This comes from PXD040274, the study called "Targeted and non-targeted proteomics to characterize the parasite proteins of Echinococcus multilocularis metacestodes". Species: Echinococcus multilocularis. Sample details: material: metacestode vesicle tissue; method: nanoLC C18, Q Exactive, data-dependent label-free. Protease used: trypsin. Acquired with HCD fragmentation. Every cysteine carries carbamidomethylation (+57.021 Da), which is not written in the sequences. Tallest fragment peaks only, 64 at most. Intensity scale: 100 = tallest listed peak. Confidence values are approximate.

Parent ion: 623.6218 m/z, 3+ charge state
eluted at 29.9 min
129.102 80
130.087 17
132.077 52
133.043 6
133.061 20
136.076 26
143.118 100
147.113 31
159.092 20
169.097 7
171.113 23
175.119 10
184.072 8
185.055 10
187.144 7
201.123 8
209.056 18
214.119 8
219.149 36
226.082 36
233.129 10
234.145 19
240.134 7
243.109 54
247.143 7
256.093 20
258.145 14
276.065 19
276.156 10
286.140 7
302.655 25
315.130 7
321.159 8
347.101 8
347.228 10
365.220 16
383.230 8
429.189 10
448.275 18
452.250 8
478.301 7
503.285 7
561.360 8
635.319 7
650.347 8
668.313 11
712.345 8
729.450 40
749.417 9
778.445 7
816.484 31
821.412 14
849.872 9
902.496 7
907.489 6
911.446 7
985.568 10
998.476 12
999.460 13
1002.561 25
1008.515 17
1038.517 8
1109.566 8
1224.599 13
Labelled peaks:
y1 +K: 147.113
y2 +E: 276.156
y4 +NI: 503.285
y5 +F: 650.347
y6 +K: 778.445
y7 +E: 907.489
y9 +AM: 1109.566
y10 +D: 1224.599
y12^2+ +AQ: 712.345
y14^2+ +DC: 849.872
b2 +AV: 171.113
b3 +D: 286.140
y1-H2O: 129.102
y1-NH3: 130.087
y11-NH3^2+: 668.313
a2: 143.118
a3: 258.145
internal AQD: 315.130
internal DCA: 347.101
C(cam) immonium: 133.043
First choice: AVDCAQDAMEKFNIEK
Estimated confidence: 0.99
Explained intensity: 35%
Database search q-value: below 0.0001